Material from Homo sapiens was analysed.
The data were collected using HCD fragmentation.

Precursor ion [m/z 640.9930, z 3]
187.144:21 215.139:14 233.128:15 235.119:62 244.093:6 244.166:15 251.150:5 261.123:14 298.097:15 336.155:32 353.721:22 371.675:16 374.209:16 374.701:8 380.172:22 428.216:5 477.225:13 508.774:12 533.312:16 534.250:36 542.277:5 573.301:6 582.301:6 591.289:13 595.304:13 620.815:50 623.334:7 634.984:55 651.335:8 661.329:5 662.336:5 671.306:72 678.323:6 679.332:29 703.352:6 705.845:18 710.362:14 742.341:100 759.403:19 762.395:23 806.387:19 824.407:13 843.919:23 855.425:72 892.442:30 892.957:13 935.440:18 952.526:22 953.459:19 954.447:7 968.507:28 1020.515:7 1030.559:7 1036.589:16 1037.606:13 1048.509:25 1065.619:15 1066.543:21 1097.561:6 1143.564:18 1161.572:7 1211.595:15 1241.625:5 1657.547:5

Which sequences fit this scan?
HPYLAQNELIAHC[+57.0215]QAR 99%

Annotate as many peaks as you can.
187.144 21 none
215.139 14 none
233.128 15 PY-28 internal
235.119 62 b2
244.093 6 NE internal
244.166 15 none
251.150 5 none
261.123 14 PY internal
298.097 15 HC[+57.0215] internal
336.155 32 y5^2
353.721 22 none
371.675 16 y6^2
374.209 16 y3
374.701 8 none
380.172 22 b3-18
428.216 5 y7^2
477.225 13 b8^2
508.774 12 none
533.312 16 none
534.250 36 y4
542.277 5 none
573.301 6 PYLAQ internal
582.301 6 b5
591.289 13 none
595.304 13 y15^3
620.815 50 none
623.334 7 none
634.984 55 precursor-18^3
651.335 8 none
661.329 5 y11-18^2
662.336 5 none
671.306 72 y5
678.323 6 none
679.332 29 none
703.352 6 none
705.845 18 y12^2
710.362 14 b6
742.341 100 y6
759.403 19 none
762.395 23 y13^2
806.387 19 b7-18
824.407 13 b7
843.919 23 y14^2
855.425 72 y7
892.442 30 y15^2
892.957 13 none
935.440 18 b8-18
952.526 22 none
953.459 19 b8
954.447 7 none
968.507 28 y8
1020.515 7 none
1030.559 7 none
1036.589 16 none
1037.606 13 none
1048.509 25 b9-18
1065.619 15 none
1066.543 21 b9
1097.561 6 y9
1143.564 18 none
1161.572 7 none
1211.595 15 y10
1241.625 5 none
1657.547 5 none